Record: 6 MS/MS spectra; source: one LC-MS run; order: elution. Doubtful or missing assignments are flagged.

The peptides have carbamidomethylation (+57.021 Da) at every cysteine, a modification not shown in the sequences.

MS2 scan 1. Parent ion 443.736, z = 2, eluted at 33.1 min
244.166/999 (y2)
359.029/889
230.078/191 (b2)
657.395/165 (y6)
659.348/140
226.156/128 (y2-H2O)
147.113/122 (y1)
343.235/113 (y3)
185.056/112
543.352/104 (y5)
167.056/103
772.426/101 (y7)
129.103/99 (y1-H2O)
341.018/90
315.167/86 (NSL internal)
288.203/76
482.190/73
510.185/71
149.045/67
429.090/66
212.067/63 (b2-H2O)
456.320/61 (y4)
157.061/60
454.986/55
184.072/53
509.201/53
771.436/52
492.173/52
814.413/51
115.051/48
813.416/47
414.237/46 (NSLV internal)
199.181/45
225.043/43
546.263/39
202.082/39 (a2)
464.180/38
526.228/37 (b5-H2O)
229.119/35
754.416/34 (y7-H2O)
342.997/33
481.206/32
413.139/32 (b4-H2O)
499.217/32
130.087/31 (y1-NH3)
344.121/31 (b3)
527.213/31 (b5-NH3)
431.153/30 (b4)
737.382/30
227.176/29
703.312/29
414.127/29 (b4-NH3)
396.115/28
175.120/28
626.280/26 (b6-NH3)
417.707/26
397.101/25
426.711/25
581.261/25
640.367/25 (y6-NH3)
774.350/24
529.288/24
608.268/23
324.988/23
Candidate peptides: {"NN[Deamidated]NSLVPK": "leaning, 80%", "N[Deamidated]NNSLVPK": "doubtful, 20%"}

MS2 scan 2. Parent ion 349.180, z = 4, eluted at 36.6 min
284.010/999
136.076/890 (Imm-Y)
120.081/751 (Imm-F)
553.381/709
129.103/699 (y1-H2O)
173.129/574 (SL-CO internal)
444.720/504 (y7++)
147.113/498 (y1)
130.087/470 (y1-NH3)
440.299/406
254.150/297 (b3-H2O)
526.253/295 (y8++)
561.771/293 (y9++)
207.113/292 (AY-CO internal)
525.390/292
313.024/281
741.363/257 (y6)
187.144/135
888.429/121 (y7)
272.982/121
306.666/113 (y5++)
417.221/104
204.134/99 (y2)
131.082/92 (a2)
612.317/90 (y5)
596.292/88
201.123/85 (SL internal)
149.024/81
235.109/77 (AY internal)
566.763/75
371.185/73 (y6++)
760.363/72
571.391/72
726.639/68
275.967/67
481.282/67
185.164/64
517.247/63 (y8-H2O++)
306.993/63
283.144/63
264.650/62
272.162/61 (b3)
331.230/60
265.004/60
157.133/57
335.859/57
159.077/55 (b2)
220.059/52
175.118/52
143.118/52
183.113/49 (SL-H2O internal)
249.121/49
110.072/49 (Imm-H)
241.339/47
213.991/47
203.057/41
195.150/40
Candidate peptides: {"ASLAYFEDRHGK": "fairly confident, 90%"}

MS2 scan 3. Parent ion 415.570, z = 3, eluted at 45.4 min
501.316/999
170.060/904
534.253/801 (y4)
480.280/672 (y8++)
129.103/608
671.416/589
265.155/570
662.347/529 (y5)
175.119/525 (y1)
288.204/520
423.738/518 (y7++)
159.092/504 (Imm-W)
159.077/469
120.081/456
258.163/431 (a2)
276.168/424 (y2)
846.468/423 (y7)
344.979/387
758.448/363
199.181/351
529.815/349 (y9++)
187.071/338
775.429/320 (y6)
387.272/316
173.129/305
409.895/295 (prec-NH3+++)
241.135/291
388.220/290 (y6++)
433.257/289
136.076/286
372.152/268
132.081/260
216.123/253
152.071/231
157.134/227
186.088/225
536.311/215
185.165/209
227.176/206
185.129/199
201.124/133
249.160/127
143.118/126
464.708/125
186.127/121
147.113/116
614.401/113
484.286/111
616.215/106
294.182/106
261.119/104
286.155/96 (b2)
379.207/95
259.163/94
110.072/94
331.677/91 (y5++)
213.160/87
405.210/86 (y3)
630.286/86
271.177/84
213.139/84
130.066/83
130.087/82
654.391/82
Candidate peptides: {"WVLALKEETR": "fairly confident, 90%"}

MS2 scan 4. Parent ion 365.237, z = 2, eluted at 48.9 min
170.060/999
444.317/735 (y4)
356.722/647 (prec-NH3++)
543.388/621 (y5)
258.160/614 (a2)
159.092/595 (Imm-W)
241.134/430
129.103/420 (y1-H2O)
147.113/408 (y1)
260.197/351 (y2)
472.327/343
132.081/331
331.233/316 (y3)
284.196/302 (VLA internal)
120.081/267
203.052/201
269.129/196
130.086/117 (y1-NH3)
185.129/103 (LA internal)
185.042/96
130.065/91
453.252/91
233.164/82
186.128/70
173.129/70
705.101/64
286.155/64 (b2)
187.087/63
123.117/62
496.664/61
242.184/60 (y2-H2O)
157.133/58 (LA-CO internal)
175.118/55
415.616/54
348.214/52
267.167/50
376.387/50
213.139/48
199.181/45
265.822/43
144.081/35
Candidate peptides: {"WVLALK": "confident, 99%"}

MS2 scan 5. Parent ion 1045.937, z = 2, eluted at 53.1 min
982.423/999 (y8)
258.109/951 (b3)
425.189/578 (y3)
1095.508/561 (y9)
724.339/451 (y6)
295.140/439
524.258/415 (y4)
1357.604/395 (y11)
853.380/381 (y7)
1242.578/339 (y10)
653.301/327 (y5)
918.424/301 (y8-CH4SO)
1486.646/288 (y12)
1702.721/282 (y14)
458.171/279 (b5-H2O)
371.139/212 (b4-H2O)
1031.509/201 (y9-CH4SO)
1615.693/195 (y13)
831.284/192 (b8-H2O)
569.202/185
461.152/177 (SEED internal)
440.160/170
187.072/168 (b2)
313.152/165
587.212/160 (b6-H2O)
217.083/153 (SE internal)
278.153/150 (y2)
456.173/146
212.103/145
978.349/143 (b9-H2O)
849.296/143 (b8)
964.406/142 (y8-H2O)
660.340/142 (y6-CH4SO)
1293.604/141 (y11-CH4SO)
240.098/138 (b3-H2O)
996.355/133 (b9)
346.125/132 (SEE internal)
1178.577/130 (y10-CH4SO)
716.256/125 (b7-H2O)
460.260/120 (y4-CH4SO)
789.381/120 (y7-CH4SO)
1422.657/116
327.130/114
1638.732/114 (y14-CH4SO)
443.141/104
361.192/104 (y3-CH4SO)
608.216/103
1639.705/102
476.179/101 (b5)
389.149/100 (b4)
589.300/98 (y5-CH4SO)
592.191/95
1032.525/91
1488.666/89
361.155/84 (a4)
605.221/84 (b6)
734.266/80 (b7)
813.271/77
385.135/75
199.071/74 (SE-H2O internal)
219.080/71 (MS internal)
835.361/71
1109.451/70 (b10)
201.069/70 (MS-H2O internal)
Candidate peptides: {"EGAMSEEDFIEEAEVM[Oxidation]MK": "fairly confident, 95%", "EGAMSEEDFIEEAEVMM[Oxidation]K": "doubtful, 5%"}

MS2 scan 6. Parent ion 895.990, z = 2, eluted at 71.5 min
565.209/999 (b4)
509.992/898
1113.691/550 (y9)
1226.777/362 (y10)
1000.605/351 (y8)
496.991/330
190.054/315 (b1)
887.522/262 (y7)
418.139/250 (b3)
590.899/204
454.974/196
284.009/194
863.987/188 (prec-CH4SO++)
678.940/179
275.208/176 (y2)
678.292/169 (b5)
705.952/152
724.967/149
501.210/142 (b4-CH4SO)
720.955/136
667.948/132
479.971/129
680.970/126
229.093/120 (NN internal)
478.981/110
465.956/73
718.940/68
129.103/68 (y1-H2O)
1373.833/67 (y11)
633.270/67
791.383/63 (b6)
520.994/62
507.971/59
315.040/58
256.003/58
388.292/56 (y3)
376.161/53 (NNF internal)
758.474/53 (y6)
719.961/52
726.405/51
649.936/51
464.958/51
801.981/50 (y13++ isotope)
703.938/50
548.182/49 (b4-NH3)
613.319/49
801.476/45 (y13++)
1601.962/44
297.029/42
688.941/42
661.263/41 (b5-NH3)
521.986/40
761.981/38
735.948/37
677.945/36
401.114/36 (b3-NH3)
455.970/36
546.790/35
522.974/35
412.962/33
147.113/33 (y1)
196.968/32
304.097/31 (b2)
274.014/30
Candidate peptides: {"[Acetyl]-M[Oxidation]NNFILLEEQLIKK": "confident, 99%"}

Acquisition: organism=Homo sapiens. Proteolysis: trypsin. Note that fragmentation was by HCD.